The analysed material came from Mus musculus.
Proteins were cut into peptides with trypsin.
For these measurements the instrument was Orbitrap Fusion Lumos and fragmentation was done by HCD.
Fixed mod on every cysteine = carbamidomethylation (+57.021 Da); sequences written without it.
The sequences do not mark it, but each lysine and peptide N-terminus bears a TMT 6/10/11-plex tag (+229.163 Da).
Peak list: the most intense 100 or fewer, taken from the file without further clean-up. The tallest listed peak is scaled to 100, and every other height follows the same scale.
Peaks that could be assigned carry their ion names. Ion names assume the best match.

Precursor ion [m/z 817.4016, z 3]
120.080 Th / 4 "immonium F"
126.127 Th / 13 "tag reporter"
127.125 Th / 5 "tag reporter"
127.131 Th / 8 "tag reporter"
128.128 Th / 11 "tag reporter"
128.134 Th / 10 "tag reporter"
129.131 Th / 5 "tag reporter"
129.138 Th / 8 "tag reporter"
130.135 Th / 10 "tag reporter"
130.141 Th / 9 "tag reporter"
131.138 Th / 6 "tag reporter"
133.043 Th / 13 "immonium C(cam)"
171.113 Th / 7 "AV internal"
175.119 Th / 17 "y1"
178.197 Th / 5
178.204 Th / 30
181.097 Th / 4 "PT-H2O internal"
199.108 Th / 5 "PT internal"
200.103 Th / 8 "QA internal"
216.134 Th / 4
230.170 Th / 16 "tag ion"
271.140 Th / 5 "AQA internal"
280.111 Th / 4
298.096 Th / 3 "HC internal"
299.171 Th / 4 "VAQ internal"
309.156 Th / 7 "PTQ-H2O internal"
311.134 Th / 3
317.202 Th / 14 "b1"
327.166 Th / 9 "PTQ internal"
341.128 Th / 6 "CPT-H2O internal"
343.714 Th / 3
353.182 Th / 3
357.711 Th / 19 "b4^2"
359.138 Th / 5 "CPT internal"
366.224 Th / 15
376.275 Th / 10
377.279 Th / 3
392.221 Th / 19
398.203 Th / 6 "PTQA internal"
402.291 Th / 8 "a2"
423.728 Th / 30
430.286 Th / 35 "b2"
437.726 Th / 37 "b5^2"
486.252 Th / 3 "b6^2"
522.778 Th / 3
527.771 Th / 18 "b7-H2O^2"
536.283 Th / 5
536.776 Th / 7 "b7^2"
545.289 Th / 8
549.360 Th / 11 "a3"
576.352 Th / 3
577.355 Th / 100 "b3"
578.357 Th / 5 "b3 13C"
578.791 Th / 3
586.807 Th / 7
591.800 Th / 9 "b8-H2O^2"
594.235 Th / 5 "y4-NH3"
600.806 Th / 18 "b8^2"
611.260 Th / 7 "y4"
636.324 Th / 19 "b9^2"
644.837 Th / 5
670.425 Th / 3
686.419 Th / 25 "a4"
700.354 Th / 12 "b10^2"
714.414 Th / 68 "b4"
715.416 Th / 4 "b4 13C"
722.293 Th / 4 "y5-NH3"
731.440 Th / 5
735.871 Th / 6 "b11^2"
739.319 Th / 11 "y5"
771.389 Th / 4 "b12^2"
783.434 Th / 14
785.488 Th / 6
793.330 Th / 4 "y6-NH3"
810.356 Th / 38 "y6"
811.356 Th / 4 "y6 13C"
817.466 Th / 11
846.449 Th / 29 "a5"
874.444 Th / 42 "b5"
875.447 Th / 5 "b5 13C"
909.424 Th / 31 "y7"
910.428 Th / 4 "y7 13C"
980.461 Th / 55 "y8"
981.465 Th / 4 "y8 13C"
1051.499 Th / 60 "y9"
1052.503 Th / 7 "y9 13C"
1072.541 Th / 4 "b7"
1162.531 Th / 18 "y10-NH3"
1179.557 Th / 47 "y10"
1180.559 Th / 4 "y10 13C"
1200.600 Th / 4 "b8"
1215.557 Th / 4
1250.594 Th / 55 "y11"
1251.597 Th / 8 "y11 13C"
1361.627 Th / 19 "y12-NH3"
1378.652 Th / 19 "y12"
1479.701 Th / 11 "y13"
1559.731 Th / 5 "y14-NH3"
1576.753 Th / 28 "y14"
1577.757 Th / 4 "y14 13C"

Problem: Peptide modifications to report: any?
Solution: No reportable modification.

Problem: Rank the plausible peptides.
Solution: SIFHCPTQAQAAVAQCFER
Assignment confidence: very strong

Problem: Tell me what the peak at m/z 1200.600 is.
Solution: Assignment for m/z 1200.600: b8, i.e. the first 8 residues (SIFHCPTQ), charge 1+.